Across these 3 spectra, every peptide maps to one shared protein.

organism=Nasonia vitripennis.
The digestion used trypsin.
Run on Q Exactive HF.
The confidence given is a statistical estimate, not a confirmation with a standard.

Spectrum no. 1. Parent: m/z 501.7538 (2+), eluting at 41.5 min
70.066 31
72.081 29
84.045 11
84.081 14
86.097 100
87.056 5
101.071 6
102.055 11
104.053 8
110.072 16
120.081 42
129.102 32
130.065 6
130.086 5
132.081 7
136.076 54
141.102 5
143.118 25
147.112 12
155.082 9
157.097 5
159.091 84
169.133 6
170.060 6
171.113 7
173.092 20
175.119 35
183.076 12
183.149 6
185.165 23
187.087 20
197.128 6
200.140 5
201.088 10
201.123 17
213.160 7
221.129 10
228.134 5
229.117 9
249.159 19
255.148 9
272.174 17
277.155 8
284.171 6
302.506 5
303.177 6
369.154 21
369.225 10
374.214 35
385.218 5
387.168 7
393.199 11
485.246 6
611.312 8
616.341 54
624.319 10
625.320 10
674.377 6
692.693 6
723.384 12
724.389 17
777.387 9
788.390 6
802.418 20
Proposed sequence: EAWLEAQR
Confidence: 99%
Assigned peaks: 84.045 = imm(E-H2O) | 86.097 = imm(L/I) | 101.071 = imm(Q) | 102.055 = a1+ | 159.091 = imm(W) | 173.092 = a2+ | 175.119 = y1+ | 183.076 = b2-H2O+ | 201.088 = b2+ | 303.177 = y2+ | 369.154 = b3-H2O+ | 374.214 = y3+ | 387.168 = b3+ | 393.199 = y6-NH3++ | 485.246 = y4-H2O+ | 616.341 = y5+ | 802.418 = y6+

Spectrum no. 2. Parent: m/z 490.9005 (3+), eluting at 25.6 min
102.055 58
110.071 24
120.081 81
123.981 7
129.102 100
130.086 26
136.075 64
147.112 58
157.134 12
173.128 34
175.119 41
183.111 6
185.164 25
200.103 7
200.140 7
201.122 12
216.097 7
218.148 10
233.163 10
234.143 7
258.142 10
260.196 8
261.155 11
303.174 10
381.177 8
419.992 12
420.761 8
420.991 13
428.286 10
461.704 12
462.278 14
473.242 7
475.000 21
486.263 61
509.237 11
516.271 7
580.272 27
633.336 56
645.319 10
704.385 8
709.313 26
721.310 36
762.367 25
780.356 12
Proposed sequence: LRTDFEEAQM[Oxidation]SK
Confidence: 99%
Assigned peaks: 102.055 = imm(E) | 120.081 = imm(F) | 129.102 = y1-H2O+ | 130.086 = y1-NH3+ | 147.112 = y1+ | 234.143 = y2+ | 381.177 = y3+ | 486.263 = b4+ | 509.237 = y4+ | 516.271 = y5-CH4SO+ | 580.272 = y5+ | 633.336 = b5+ | 645.319 = y6-CH4SO+ | 709.313 = y6+ | 762.367 = b6+

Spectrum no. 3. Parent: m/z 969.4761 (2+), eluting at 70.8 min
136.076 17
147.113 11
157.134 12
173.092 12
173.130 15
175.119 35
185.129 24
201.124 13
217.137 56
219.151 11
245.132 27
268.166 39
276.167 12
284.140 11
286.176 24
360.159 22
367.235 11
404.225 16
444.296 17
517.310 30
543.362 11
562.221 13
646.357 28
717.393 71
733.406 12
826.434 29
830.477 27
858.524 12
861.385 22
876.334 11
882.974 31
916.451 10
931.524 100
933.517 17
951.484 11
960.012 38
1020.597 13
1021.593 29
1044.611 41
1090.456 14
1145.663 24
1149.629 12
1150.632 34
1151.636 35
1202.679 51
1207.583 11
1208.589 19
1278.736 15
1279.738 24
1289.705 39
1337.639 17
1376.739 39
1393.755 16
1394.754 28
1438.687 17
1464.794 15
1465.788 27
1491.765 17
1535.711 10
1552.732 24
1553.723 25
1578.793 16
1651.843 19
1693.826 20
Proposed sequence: MLDSDSSGTITIAELQTR
Confidence: 99%
Assigned peaks: 157.134 = int(IA-CO) | 175.119 = y1+ | 185.129 = int(IA) | 217.137 = a2+ | 245.132 = b2+ | 276.167 = y2+ | 360.159 = b3+ | 404.225 = y3+ | 517.310 = y4+ | 562.221 = b5+ | 646.357 = y5+ | 717.393 = y6+ | 830.477 = y7+ | 876.334 = b9-H2O+ | 931.524 = y8+ | 1044.611 = y9+ | 1145.663 = y10+ | 1202.679 = y11+ | 1289.705 = y12+ | 1376.739 = y13+ | 1491.765 = y14+ | 1578.793 = y15+ | 1693.826 = y16+
Likely also present: ATLGEADKEYNSIVGLVR/2 at m/z 968.02, with 173.092 = b2+ | 286.176 = b3+ | 444.296 = y4+ | 543.362 = y5+ | 1149.629 = y10+

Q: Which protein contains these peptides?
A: Glucosidase 2 subunit beta (A0A7M7H643).

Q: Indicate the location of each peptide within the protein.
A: EAWLEAQR (136-143), LRTDFEEAQMSK (176-187), MLDSDSSGTITIAELQTR (239-256).

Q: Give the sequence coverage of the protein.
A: 38 of 540 residues (7%).